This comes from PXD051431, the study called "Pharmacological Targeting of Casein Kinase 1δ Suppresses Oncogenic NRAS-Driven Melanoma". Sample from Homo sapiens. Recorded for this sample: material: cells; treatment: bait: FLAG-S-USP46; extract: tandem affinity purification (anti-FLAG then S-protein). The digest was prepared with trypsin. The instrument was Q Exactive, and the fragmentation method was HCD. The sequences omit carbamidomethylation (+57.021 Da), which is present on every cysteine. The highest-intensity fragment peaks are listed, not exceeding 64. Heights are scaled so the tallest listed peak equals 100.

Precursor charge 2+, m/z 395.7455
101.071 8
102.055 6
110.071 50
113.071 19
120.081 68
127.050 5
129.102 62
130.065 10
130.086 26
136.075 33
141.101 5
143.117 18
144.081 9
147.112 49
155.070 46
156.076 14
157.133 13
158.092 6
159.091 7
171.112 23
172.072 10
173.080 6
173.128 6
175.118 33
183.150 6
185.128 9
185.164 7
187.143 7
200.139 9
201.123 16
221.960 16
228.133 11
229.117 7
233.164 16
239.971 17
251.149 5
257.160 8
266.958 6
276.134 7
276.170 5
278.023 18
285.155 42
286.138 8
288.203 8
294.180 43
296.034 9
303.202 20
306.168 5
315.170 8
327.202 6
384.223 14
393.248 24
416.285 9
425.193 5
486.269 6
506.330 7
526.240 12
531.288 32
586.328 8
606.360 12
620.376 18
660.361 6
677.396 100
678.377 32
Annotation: y1+ = 147.112; y2+ = 294.180; y3+ = 393.248; y4+ = 506.330; y5+ = 620.376; y6+ = 677.396; b2+ = 171.112; b3+ = 285.155; y1-H2O+ = 129.102; y1-NH3+ = 130.086; y2-H2O+ = 276.170; a2+ = 143.117; a3+ = 257.160; int(NIV) = 327.202; int(GNIV) = 384.223; F immonium = 120.081
Top hit: LGNIVFK
Match confidence: 99%
Also possible: -
Formula: C38H63N9O9
Monoisotopic mass: 789.4749 Da
Mass error: +2.0 ppm
Explained intensity: 45%
Backbone bonds with an ion: 6 of 6
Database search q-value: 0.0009
Observed mass: 789.476 Da
Peptide ends: one end was not made by the enzyme
Residues whose order the peaks leave open: none